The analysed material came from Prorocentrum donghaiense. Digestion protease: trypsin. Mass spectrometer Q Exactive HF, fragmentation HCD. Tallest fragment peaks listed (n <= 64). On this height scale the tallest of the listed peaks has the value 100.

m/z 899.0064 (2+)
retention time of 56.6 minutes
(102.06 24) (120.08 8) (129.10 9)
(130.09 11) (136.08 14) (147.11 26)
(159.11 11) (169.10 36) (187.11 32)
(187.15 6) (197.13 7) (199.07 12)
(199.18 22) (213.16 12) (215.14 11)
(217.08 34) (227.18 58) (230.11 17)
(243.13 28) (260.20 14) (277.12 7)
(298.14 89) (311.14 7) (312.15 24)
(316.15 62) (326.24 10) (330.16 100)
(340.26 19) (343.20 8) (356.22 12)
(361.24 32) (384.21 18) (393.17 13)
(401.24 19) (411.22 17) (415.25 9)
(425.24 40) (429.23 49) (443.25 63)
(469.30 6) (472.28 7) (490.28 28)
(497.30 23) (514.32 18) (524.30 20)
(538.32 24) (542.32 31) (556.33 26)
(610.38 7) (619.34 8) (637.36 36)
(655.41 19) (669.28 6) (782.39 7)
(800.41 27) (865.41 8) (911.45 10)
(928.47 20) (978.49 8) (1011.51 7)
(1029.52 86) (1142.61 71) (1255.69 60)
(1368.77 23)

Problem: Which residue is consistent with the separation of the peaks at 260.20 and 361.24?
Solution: Peak-to-peak difference 101.04; matches threonine (T), residue mass 101.05.

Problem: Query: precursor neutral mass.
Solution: The expression (m/z − 1.00728) × 2 evaluates to 1795.998 Da.

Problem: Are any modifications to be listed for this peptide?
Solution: No, none.

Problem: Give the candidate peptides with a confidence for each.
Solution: VSELLLITQYFETLK
How sure: high

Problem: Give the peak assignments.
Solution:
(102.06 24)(Imm-E) (120.08 8)(Imm-F) (129.10 9)(y(1)-H2O)
(130.09 11)(y(1)-NH3) (136.08 14)(Imm-Y) (147.11 26)(y(1))
(159.11 11)(a(2)) (169.10 36)(b(2)-H2O) (187.11 32)(b(2))
(187.15 6)(int IT-CO) (197.13 7)(int IT-H2O) (199.07 12)(int SE-H2O)
(199.18 22)(int LL-CO) (213.16 12)(unassigned) (215.14 11)(int IT)
(217.08 34)(int SE) (227.18 58)(int LL) (230.11 17)(int TQ)
(243.13 28)(int EL) (260.20 14)(y(2)) (277.12 7)(int FE)
(298.14 89)(b(3)-H2O) (311.14 7)(int YF) (312.15 24)(int SEL-H2O)
(316.15 62)(b(3)) (326.24 10)(unassigned) (330.16 100)(int SEL)
(340.26 19)(int LLL) (343.20 8)(int ITQ) (356.22 12)(int ELL)
(361.24 32)(y(3)) (384.21 18)(unassigned) (393.17 13)(int TQY)
(401.24 19)(a(4)) (411.22 17)(b(4)-H2O) (415.25 9)(unassigned)
(425.24 40)(unassigned) (429.23 49)(b(4)) (443.25 63)(int SELL)
(469.30 6)(int ELLL) (472.28 7)(y(4)-H2O) (490.28 28)(y(4))
(497.30 23)(unassigned) (514.32 18)(a(5)) (524.30 20)(b(5)-H2O)
(538.32 24)(unassigned) (542.32 31)(b(5)) (556.33 26)(unassigned)
(610.38 7)(unassigned) (619.34 8)(y(5)-H2O) (637.36 36)(y(5))
(655.41 19)(b(6)) (669.28 6)(unassigned) (782.39 7)(unassigned)
(800.41 27)(y(6)) (865.41 8)(unassigned) (911.45 10)(y(7)-NH3)
(928.47 20)(y(7)) (978.49 8)(unassigned) (1011.51 7)(y(8)-H2O)
(1029.52 86)(y(8)) (1142.61 71)(y(9)) (1255.69 60)(y(10))
(1368.77 23)(y(11))

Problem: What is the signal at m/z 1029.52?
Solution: Ion y(8) is the peak at m/z 1029.52: the last 8 residues (TQYFETLK), charge 1+.

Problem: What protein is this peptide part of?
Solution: Band 7 domain-containing protein (PCOR1329_LOCUS466, A0ABN9P7D4, Prorocentrum cordatum), residues 244 to 258 (other genes whose proteins hold it: 3).

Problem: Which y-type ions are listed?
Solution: y1, y2, y3, y4, y5, y6, y7, y8, y9, y10 and y11.